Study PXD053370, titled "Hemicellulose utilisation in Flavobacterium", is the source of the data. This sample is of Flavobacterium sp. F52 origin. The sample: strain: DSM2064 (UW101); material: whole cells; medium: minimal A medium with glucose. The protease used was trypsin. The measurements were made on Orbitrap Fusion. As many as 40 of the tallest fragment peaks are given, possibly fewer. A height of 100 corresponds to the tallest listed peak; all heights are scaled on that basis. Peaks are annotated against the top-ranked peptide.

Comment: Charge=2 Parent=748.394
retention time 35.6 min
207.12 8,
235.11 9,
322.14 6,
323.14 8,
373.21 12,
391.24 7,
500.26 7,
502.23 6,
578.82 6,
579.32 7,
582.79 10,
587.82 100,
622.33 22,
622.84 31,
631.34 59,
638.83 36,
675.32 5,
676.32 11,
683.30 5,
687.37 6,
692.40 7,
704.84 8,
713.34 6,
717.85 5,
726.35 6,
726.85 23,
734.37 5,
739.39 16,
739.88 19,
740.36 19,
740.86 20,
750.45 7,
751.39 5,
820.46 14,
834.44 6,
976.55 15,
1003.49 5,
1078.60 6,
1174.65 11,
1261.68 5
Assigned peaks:
391.24  y3 +MLK
692.40  y6 +TSL
820.46  y7 +Q
976.55  y9 +GV
1174.65  y11 +PT
587.82  y11^2
1261.68  y12 +S
631.34  y12^2
235.11  b2 +SF
322.14  b3 +S
676.32  b7
578.82  y11-H2O^2
579.32  y11-NH3^2
622.33  y12-H2O^2
622.84  y12-NH3^2
502.23  b5-H2O
739.39  parent-H2O^2
739.88  parent-NH3^2
Candidate peptides:
  SFSPTGVQTSLMLK (highly likely)
Mods: none; Molecular formula: C66H110N16O21S; Theoretical neutral mass: 1494.7752 Da